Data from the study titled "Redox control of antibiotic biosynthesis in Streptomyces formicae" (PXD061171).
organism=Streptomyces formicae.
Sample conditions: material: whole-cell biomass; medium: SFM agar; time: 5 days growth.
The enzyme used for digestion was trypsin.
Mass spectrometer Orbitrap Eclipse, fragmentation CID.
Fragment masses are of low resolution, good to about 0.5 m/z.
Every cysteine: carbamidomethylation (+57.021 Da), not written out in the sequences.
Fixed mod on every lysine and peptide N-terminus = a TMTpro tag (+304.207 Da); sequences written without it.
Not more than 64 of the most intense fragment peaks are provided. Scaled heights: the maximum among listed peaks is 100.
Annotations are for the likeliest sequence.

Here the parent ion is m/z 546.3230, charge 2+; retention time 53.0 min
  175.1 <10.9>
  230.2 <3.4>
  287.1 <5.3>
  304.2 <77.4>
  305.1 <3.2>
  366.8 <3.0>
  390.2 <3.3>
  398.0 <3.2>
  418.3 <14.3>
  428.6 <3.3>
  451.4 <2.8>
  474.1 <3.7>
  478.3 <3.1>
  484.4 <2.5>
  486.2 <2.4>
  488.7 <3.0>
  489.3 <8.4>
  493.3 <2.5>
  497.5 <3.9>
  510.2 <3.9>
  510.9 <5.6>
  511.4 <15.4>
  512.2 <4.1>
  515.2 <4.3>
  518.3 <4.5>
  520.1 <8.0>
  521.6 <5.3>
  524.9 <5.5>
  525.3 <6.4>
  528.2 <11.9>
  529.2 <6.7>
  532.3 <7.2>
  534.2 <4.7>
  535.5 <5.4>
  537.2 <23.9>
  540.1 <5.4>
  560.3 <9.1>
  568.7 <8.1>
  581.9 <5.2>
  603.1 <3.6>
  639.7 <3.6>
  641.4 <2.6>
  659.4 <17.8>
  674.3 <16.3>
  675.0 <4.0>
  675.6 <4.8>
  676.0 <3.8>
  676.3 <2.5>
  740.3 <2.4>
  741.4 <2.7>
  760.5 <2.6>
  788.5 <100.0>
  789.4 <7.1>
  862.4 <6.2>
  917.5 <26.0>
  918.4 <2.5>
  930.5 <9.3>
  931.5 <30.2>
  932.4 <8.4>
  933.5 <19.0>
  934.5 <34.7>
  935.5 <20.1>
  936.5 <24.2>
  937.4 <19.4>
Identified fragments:
mz,ion
175.1,y1 +R
304.2,y2 +E
674.3,y6
418.3,b1 +L
489.3,b2 +A
560.3,b3 +A
659.4,b4 +V
788.5,b5 +E
917.5,b6 +E
287.1,y2-NH3
515.2,y4-NH3
641.4,b4-H2O
390.2,a1
760.5,a5
537.2,prec-H2O^2
789.4,b5 M+1
918.4,b6 M+1
Call: LAAVEER, probability 99%
Elemental formula: C41[13C]7H83N11[15N]2O15 | Monoisotopic mass: 1090.6307 Da | Precursor mass error: +0.7 ppm | Bonds covered: 6 of 6 | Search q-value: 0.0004 | Neutral mass: 1090.631 Da